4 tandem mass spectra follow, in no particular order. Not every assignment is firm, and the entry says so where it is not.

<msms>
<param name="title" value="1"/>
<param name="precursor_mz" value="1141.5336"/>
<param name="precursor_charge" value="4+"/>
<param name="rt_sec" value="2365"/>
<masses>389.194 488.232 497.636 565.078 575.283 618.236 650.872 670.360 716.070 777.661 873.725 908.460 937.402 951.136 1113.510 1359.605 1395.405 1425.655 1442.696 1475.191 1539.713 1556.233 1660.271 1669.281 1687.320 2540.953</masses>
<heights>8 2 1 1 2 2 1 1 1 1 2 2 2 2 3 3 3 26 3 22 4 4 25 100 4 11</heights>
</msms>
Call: unassigned

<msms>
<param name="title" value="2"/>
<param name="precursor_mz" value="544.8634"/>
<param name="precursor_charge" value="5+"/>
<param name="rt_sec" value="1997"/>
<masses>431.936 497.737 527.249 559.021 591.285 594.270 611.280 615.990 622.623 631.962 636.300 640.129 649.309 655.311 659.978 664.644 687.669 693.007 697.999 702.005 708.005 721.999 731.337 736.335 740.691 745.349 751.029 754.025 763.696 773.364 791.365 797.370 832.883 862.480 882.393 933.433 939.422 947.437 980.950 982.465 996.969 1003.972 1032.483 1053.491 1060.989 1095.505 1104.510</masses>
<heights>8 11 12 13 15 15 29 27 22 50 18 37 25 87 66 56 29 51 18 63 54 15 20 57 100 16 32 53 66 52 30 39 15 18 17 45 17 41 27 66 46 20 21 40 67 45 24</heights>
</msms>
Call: unidentified

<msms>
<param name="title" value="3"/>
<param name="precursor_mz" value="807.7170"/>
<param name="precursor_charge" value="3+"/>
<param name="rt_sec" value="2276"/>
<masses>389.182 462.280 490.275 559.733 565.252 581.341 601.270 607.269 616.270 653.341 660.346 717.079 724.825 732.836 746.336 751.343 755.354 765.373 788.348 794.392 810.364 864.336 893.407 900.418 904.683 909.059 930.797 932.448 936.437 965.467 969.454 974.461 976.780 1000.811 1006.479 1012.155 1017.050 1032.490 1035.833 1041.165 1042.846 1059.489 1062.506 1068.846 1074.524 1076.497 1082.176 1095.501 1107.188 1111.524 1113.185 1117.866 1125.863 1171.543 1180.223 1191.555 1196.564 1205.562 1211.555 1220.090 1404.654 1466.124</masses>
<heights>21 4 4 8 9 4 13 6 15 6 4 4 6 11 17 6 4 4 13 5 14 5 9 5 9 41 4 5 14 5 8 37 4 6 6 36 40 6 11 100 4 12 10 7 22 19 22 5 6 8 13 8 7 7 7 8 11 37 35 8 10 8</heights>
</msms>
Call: not identified

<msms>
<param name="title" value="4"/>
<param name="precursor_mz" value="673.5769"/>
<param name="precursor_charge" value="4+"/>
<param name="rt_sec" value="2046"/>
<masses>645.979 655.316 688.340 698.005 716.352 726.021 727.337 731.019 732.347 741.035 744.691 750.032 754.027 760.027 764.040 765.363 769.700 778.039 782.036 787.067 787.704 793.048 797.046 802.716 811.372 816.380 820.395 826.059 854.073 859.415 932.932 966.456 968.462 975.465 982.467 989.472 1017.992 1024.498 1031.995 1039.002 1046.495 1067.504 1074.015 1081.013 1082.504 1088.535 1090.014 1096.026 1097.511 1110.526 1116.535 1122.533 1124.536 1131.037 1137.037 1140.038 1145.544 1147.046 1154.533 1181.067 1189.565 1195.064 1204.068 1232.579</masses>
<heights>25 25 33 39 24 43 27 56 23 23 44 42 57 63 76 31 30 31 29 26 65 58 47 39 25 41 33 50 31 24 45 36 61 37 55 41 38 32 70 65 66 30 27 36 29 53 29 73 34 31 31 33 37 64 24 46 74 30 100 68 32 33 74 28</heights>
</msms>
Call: unassigned

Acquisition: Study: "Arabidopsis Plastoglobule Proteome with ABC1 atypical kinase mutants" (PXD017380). Derived from Arabidopsis thaliana. The proteins had been digested by trypsin. The measurements were made on Q Exactive.